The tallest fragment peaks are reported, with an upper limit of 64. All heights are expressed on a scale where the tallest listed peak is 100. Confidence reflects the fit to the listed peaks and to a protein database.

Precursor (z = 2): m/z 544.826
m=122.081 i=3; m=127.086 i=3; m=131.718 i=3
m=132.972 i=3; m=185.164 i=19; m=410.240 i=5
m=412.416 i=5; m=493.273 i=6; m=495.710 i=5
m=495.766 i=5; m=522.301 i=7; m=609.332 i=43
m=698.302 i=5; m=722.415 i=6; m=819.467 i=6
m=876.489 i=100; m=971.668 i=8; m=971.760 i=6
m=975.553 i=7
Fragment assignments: {"a2": 185.164, "y7 2+": 410.240, "y4": 522.301, "y5": 609.332, "y6": 722.415, "y7": 819.467, "y8": 876.489, "y9": 975.553}
Rank 1: LVGPLSALYR
Confidence: 0.99
Runners-up: none
Calculated monoisotopic mass: 1087.6390 Da
Explained intensity: 79%
Bond coverage: 6 of 9
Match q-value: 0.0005
Observed mass: 1087.637 Da
Order not fixed by the main ion series: A7-R10

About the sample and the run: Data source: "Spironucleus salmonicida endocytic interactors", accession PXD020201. Sample organism: Spironucleus salmonicida. Recorded for this sample: extract: native anti-HA co-immunoprecipitation eluate. The digesting enzyme was trypsin. Instrument: Orbitrap Fusion Lumos.